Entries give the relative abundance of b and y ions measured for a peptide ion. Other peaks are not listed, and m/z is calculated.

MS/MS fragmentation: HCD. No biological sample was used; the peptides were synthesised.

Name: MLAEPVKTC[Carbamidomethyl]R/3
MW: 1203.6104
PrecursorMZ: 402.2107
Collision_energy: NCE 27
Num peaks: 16
175.1190 19 y1
218.6023 2 y3(2+)
245.1318 72 b2
282.6497 26 y4(2+)
316.1689 13 b3
332.1840 14 y5(2+)
335.1496 15 y2
380.7104 999 y6(2+)
445.2317 74 y7(2+)
480.7502 497 y8(2+)
537.2922 606 y9(2+)
564.2922 197 y4
663.3607 58 y5
760.4134 333 y6
889.4560 30 y7
960.4931 10 y8

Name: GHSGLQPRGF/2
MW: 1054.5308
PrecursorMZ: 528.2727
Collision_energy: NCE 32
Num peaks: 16
166.0863 8 y1
195.0876 986 b2
223.1077 11 y2
282.1197 172 b3
339.1411 30 b4
379.2088 11 y3
417.2225 14 b8(2+)
445.7332 17 b9(2+)
452.2252 54 b5
476.2616 217 y4
499.7620 131 y9(2+)
580.2838 50 b6
604.3202 122 y5
717.4042 57 y6
774.4257 406 y7
861.4577 999 y8

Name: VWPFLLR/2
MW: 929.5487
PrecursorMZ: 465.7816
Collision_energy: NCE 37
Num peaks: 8
175.1190 209 y1
286.1550 74 b2
288.2030 48 y2
323.2078 79 y5(2+)
401.2871 169 y3
548.3555 272 y4
645.4083 999 y5
831.4875 11 y6

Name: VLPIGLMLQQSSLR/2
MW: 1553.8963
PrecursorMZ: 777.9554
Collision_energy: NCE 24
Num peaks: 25
175.1190 11 y1
213.1598 32 b2
288.2030 8 y2
310.2125 20 b3
375.2350 14 y3
423.2966 11 b4
462.2671 18 y4
480.3181 14 b5
566.8108 4 y10(2+)
590.3256 22 y5
593.4021 26 b6
671.8792 999 y12(2+)
718.3842 41 y6
724.4426 21 b7
728.4213 30 y13(2+)
831.4683 39 y7
837.5267 18 b8
962.5088 48 y8
965.5853 9 b9
1075.5929 19 y9
1093.6438 9 b10
1132.6143 61 y10
1180.6758 6 b11
1245.6984 8 y11
1342.7511 47 y12

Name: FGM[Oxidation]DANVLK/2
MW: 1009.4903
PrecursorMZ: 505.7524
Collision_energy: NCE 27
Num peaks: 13
147.1128 999 y1
205.0972 288 b2
260.1969 289 y2
352.1326 158 b3
359.2653 83 y3
403.7075 466 y7(2+)
432.2182 197 y8(2+)
473.3082 98 y4
544.3453 234 y5
659.3723 565 y6
751.3079 121 b7
806.4077 360 y7
863.4291 846 y8

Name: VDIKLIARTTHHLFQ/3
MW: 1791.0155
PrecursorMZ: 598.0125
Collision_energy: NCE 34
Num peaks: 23
147.0764 255 y1
215.1026 296 b2
294.1448 248 y2
328.1867 47 b3
407.2289 24 y3
456.2816 19 b4
544.2878 128 y4
555.7938 23 y9(2+)
569.3657 65 b5
612.3358 108 y10(2+)
624.8748 999 b11(2+)
668.8779 298 y11(2+)
693.4042 683 b12(2+)
732.9254 332 y12(2+)
749.9463 177 b13(2+)
789.4673 137 y13(2+)
823.4805 26 b14(2+)
846.9808 94 y14(2+)
1110.5803 30 y9
1111.6833 22 b10
1223.6643 37 y10
1248.7423 152 b11
1336.7484 24 y11

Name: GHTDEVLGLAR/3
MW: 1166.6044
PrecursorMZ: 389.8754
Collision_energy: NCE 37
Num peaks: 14
175.1190 317 y1
180.1237 9 y3(2+)
195.0876 513 b2
246.1561 172 y2
265.1765 4 y5(2+)
296.1353 133 b3
359.2401 91 y3
405.1931 7 b8(2+)
411.1623 206 b4
416.2616 999 y4
529.3456 321 y5
540.2049 279 b5
628.4141 9 y6
639.2733 65 b6

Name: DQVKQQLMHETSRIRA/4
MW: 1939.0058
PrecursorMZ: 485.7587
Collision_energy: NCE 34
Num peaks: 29
235.1452 8 y6(3+)
244.0928 302 b2
246.1561 14 y2
278.1594 8 y7(3+)
300.1610 27 b5(2+)
301.6903 10 y5(2+)
323.8457 113 y8(3+)
343.1612 37 b3
352.2141 72 y6(2+)
359.2401 16 y3
364.1903 29 b6(2+)
367.5258 45 y9(3+)
405.2205 31 y10(3+)
416.7354 133 y7(2+)
420.7323 25 b7(2+)
447.9067 19 y11(3+)
471.2562 30 b4
485.2649 999 y8(2+)
490.5929 20 y12(3+)
533.2912 239 y13(3+)
550.7851 403 y9(2+)
566.3140 167 y14(3+)
599.3148 50 b5
607.3271 172 y10(2+)
671.3564 151 y11(2+)
727.3734 117 b6
735.3857 193 y12(2+)
799.4332 26 y13(2+)
840.4574 16 b7

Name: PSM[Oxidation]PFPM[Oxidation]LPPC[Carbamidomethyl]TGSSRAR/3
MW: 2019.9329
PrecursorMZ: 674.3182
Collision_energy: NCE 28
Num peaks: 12
175.1190 75 y1
185.0921 72 b2
332.1275 149 b3
544.7669 139 y10(2+)
576.2487 79 b5
601.3090 66 y11(2+)
723.3530 557 y13(2+)
796.8872 55 y14(2+)
845.4136 999 y15(2+)
918.9313 71 y16(2+)
991.4738 26 y9
1088.5266 27 y10

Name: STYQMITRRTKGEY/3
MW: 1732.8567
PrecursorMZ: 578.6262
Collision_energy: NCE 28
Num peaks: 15
182.0812 200 y1
189.0870 188 b2
311.1237 6 y2
368.1452 11 y3
505.7725 19 y8(2+)
562.3146 33 y9(2+)
619.8192 11 b10(2+)
627.8348 127 y10(2+)
683.8666 74 b11(2+)
691.8641 318 y11(2+)
712.3774 21 b12(2+)
753.3890 11 y6
773.3958 999 y12(2+)
776.8987 166 b13(2+)
823.9196 117 y13(2+)

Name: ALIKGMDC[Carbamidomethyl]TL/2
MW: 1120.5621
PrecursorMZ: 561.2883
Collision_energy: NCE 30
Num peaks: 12
132.1019 999 y1
185.1284 465 b2
233.1496 190 y2
298.2125 89 b3
365.2018 45 b7(2+)
393.1802 56 y3
426.3075 36 b4
614.3694 107 b6
729.3964 328 b7
824.3641 220 y7
889.4270 188 b8
937.4482 271 y8

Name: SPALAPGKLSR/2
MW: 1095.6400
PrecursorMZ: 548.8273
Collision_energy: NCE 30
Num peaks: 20
175.1190 30 y1
185.0921 135 b2
256.1292 363 b3
262.1510 13 y2
329.2057 75 y6(2+)
364.7243 44 y7(2+)
369.2133 190 b4
375.2350 9 y3
421.2664 43 y8(2+)
440.2504 187 b5
456.7849 54 y9(2+)
503.3300 5 y4
505.3113 155 y10(2+)
560.3515 30 y5
657.4042 999 y6
728.4413 479 y7
841.5254 167 y8
912.5625 165 y9
922.5356 4 b10
1009.6153 2 y10